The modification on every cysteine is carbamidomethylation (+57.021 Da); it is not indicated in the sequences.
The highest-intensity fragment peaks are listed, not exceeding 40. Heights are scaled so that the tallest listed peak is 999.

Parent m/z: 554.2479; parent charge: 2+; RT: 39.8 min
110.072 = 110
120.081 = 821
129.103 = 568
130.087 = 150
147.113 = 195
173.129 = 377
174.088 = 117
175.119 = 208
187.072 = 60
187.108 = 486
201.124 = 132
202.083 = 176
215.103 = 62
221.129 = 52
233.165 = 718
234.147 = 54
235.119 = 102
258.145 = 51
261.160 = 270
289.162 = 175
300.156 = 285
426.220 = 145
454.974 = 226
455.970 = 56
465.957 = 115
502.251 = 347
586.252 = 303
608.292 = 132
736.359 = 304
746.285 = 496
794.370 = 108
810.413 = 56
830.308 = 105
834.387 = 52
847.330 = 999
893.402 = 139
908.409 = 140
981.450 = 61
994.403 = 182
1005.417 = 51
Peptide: LFTCCHNR
Confidence: 0.99
Molecular formula: C45H70N16O13S2
Theoretical neutral mass: 1106.4750 Da
Precursor mass error: +5.7 ppm
Matched intensity: 49%
Cleavages seen: 7 of 7
Organism: Homo sapiens
Order taken from the database: none
Assignments:
110.072 = 110 immonium H
120.081 = 821 immonium F
129.103 = 568 unassigned
130.087 = 150 unassigned
147.113 = 195 unassigned
173.129 = 377 unassigned
174.088 = 117 unassigned
175.119 = 208 y1
187.072 = 60 unassigned
187.108 = 486 unassigned
201.124 = 132 unassigned
202.083 = 176 unassigned
215.103 = 62 unassigned
221.129 = 52 unassigned
233.165 = 718 a2
234.147 = 54 unassigned
235.119 = 102 unassigned
258.145 = 51 unassigned
261.160 = 270 b2
289.162 = 175 y2
300.156 = 285 unassigned
426.220 = 145 y3
454.974 = 226 unassigned
455.970 = 56 unassigned
465.957 = 115 unassigned
502.251 = 347 unassigned
586.252 = 303 y4
608.292 = 132 unassigned
736.359 = 304 unassigned
746.285 = 496 y5
794.370 = 108 unassigned
810.413 = 56 unassigned
830.308 = 105 y6-NH3
834.387 = 52 unassigned
847.330 = 999 y6
893.402 = 139 unassigned
908.409 = 140 unassigned
981.450 = 61 unassigned
994.403 = 182 y7
1005.417 = 51 unassigned

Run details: The biological material was derived from Homo sapiens. Sample details: strain: HEK293T; material: cells; method: Q Exactive, data-dependent MS/MS. Peptides were fragmented with HCD.